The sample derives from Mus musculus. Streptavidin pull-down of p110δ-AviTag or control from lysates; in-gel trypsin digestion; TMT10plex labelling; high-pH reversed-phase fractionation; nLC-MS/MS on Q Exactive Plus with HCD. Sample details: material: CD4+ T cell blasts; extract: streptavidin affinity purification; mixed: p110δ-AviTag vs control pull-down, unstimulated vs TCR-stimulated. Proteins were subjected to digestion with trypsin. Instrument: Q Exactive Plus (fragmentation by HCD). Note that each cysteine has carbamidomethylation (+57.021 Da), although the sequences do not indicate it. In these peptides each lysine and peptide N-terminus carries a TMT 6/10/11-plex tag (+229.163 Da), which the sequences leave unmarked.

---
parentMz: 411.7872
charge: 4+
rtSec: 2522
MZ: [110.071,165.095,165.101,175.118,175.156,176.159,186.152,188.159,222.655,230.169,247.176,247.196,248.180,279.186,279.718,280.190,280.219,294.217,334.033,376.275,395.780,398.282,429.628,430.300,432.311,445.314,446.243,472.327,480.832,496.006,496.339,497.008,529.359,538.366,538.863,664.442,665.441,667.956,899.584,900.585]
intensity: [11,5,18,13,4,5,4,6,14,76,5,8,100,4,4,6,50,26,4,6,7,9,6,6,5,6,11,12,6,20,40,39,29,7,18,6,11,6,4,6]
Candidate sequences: {"KPAVGKK": "90%"}
Mods: only the fixed ones
Elemental formula: C65[13C]16H142N14[15N]4O16
Calculated monoisotopic mass: 1643.1269 Da
Bonds covered: 5 of 6
From protein: Large ribosomal subunit protein uL4 (Rpl4, Q9D8E6)
Protein positions: 378-384
Species: Mus musculus
Order taken from the database: G5-K6
Fragment matches:
230.169	cleaved tag
294.217	b1++
376.275	y1
395.780	y3++
445.314	y4++
480.832	y5++
529.359	y6++